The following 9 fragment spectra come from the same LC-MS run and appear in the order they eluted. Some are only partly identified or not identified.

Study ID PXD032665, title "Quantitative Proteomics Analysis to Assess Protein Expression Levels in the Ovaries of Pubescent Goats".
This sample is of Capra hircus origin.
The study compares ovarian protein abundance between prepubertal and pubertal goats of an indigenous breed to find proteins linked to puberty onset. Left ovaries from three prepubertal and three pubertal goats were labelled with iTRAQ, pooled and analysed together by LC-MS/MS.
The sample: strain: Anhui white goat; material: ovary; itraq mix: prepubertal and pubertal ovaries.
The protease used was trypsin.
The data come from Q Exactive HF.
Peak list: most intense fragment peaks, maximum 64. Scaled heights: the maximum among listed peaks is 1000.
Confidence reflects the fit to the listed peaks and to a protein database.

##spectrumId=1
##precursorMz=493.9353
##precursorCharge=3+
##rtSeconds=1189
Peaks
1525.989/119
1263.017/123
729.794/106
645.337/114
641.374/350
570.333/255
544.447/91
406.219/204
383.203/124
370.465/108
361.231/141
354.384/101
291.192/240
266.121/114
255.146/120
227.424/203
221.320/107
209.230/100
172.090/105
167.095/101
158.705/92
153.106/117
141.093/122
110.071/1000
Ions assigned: -
Peptide: unassigned

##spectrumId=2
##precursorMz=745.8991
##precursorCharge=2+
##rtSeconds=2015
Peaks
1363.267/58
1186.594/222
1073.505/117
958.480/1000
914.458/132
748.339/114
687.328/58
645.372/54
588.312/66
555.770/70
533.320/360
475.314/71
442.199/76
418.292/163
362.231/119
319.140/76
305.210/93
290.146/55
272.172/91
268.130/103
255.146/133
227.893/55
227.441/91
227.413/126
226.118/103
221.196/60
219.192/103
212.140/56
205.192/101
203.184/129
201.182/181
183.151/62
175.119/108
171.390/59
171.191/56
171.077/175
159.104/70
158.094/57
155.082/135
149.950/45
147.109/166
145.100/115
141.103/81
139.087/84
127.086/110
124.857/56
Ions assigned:
mz,ion
175.119,y(1)
272.172,y(2)
588.312,y(5)
748.339,y(6)
958.480,y(8)
1073.505,y(9)
418.292,b(1)
533.320,b(2)
158.094,y(1)-NH3
255.146,y(2)-NH3
Peptide: (itraq8)-IDPIC(cam)SQTPR, 0.85
Precursor mass error: -2.0 ppm
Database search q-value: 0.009

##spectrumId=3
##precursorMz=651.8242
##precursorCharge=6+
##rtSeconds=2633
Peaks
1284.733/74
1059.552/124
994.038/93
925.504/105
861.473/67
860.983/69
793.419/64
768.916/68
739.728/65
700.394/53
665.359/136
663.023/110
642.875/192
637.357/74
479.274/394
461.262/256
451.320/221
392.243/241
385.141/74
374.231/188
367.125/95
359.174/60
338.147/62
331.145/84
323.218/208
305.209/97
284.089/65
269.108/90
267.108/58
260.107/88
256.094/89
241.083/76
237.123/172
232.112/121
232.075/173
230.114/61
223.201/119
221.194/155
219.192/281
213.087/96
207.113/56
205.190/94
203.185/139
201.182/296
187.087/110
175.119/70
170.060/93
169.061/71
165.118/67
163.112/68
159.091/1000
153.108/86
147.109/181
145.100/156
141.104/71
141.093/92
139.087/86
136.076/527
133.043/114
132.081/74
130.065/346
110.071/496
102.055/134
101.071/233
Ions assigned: -
Peptide: no reliable match

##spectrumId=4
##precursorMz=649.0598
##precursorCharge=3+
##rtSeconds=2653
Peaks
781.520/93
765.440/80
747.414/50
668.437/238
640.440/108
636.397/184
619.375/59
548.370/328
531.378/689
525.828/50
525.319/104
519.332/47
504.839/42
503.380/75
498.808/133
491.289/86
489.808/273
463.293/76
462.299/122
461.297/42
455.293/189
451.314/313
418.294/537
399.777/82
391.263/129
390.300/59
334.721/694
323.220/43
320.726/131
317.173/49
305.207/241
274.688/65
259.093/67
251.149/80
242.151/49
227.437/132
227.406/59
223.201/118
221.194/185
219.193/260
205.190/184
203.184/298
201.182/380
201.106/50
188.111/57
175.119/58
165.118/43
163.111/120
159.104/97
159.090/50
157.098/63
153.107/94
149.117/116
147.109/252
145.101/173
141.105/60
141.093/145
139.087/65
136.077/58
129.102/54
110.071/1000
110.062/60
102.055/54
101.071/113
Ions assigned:
mz,ion
451.314,y(1)
636.397,y(3)
765.440,y(4)
418.294,b(1)
531.378,b(2)
668.437,b(3)
334.721,b(3)^2+
781.520,b(4)
391.263,b(4)^2+
455.293,b(5)^2+
498.808,b(6)^2+
489.808,b(6)-H2O^2+
525.319,b(7)-H2O^2+
390.300,a(1)
503.380,a(2)
640.440,a(3)
242.151,LQ internal
251.149,LH internal
101.071,imm(Q)
102.055,imm(E)
110.071,imm(H)
Peptide: (itraq8)-LLHLQSALEGQK(itraq8), 0.98
Precursor mass error: -2.2 ppm
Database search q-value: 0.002

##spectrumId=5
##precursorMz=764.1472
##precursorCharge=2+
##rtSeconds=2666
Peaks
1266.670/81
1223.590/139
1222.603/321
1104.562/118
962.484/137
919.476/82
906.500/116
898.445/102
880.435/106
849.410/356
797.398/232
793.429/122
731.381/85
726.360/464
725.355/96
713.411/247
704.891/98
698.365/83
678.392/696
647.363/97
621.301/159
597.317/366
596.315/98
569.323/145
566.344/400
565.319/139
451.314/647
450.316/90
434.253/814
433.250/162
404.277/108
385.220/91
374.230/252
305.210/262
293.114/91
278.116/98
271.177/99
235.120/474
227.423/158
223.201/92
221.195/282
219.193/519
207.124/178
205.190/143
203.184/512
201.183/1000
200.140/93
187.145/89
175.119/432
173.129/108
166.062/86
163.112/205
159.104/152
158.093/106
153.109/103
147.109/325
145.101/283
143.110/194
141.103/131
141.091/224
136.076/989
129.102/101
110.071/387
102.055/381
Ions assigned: -
Peptide: no peptide assigned

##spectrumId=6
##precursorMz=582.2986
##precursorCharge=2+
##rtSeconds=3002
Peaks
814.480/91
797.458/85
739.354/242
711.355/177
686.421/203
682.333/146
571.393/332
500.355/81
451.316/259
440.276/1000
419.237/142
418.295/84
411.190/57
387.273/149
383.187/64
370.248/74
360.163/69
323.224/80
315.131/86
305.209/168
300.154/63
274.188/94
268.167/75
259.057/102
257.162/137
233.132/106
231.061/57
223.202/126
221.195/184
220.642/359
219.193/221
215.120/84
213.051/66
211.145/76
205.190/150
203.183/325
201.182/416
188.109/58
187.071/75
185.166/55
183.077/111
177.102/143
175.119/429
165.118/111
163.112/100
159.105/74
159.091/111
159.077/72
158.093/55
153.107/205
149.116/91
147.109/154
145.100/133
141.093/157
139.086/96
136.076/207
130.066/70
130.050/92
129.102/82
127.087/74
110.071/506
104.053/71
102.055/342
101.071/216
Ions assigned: -
Peptide: none found

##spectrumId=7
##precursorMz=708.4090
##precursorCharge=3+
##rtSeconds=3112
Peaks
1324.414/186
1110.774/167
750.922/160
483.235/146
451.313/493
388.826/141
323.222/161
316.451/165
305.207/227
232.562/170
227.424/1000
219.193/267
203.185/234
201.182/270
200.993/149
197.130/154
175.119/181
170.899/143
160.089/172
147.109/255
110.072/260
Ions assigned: -
Peptide: no peptide assigned

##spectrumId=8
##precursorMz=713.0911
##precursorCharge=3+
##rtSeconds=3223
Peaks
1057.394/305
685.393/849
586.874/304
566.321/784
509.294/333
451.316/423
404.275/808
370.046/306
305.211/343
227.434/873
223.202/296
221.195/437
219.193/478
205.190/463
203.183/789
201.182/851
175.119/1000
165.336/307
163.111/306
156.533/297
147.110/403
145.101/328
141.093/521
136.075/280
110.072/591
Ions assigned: -
Peptide: none found

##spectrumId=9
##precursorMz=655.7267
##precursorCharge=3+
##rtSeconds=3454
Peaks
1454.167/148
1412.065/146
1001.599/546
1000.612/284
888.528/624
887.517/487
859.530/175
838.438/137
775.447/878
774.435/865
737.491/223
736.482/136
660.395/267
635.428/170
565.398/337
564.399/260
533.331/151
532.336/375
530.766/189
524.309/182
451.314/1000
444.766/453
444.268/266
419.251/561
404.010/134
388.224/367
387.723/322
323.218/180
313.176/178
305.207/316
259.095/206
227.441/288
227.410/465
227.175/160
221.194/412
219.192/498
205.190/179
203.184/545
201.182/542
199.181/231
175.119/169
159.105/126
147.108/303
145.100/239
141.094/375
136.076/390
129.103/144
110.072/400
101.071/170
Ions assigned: -
Peptide: unidentified